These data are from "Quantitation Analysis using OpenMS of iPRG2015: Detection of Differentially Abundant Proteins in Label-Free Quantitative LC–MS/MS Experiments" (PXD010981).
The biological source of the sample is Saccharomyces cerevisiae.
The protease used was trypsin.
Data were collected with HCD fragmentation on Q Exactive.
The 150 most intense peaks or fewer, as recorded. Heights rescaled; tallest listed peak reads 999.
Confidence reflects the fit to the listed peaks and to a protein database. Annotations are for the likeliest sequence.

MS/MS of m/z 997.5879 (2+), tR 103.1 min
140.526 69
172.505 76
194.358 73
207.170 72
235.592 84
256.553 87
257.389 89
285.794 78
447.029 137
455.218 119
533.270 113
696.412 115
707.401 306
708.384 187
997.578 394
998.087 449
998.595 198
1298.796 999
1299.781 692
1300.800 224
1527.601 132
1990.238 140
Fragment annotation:
- 1298.796: y12
- 455.218: b5
- 696.412: b7
Matches:
#1 TPAANLKPFVSVITGPLIR - 0.60